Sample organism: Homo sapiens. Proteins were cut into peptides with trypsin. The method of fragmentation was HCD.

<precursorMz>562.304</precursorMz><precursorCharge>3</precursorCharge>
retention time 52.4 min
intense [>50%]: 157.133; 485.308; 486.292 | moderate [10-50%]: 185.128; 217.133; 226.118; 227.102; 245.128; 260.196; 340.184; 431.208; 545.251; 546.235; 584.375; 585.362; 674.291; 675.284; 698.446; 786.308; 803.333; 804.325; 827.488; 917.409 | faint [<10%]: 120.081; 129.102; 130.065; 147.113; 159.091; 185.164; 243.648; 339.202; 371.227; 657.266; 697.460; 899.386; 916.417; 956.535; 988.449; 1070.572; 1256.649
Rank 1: ALPFWNEEIVPQ[+0.9840]IK (confidence 0.98)
PTMs: deamidation on Q12
Molecular formula: C81H121N17O22
Calculated monoisotopic mass: 1683.8872 Da
Bond coverage: 10 of 13
Measured neutral mass: 1683.890 Da
Order not shown by the fragments: A1-L2, P3-F4, P11-Q12
Annotation: 120.081 [Imm-F] | 129.102 [y1-H2O] | 147.113 [y1] | 157.133 [a2] | 159.091 [Imm-W] | 185.128 [b2] | 217.133 [int PF-CO] | 227.102 [int PQ[+0.9840]] | 243.648 [y4^2] | 245.128 [int PF] | 260.196 [y2] | 340.184 [int PQ[+0.9840]I] | 371.227 [y3-H2O] | 431.208 [int PFW] | 486.292 [y4] | 545.251 [int PFWN] | 585.362 [y5] | 674.291 [int PFWNE] | 698.446 [y6] | 803.333 [int PFWNEE] | 827.488 [y7] | 956.535 [y8] | 1070.572 [y9] | 1256.649 [y10]